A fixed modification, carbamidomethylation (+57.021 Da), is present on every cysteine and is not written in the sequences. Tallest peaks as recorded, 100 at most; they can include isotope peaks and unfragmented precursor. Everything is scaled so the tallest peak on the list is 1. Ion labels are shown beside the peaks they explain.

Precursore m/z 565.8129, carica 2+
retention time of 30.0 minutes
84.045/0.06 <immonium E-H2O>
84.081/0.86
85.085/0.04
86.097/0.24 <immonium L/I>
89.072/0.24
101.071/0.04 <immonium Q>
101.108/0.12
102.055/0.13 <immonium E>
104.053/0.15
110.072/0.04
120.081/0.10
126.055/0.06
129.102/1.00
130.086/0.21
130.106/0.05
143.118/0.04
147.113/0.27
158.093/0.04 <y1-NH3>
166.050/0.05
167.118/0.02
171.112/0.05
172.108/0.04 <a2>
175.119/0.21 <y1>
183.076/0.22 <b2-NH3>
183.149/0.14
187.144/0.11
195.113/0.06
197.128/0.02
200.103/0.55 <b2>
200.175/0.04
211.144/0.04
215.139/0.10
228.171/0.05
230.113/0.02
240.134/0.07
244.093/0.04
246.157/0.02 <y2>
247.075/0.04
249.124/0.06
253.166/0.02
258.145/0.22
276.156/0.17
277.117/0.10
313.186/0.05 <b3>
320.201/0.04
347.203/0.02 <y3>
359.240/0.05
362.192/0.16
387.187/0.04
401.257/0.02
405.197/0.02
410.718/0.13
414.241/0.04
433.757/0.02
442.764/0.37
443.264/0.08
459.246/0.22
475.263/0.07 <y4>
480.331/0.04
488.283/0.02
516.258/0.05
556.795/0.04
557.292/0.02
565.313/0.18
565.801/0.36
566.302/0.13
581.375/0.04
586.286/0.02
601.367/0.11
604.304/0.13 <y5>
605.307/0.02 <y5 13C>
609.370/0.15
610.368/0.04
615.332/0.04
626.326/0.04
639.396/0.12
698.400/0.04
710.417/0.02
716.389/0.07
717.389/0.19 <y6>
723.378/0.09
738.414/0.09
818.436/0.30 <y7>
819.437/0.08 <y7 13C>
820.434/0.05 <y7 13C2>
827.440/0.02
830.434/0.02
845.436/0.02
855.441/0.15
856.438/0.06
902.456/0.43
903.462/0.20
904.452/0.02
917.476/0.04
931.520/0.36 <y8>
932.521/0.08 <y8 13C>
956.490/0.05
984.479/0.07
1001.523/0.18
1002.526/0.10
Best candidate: AQLTLEQTAR
Assignment confidence: almost certain
Other contenders: none found
PTMs: none
Precursor mass error: +1.9 ppm
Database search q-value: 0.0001
From protein: Outer membrane efflux protein (MXAN_4176, Q1D4S2)
Residues: 347-356
Organism: Myxococcus xanthus
Observed mass: 1129.611 Da
Stretches of unproven order: A1-Q2
Likely co-fragmented peptide: MDIRPIEEK, 2+, precursor 565.80. Ions: 147.113: y1, 247.075: b2, 276.156: y2, 405.197: y3, 516.258: b4, 615.332: y5, 855.441: b7, 984.479: b8

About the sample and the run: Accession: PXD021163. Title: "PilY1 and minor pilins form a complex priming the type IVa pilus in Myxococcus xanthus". Sampled organism(s): Myxococcus xanthus DK 1622. Recorded for this sample: strain: DK1622 derivative. Digest: trypsin. What were the spectra measured on? Q Exactive.